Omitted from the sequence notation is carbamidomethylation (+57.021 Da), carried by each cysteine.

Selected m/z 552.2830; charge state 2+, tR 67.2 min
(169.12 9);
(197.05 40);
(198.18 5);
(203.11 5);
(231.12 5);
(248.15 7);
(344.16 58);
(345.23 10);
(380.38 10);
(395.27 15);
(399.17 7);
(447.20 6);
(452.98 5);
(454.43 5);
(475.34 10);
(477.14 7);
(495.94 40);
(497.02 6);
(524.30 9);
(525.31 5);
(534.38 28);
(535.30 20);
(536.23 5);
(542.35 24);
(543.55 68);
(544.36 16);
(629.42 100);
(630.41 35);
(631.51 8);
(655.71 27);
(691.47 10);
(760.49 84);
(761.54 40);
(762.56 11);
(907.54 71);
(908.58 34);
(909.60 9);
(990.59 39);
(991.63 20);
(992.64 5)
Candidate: unassigned
Neutral mass: 1102.551 Da

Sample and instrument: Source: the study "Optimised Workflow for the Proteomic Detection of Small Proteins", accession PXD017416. The sample material stems from Bacillus subtilis subsp. subtilis str. 168. Recorded for this sample: strain: 168 trp+; material: cells (intracellular proteins); extract: Lys-C digest; method: LTQ Orbitrap Elite, CID. Fragment ions were generated by CID. MS2 resolution: low (0.5 m/z tolerance).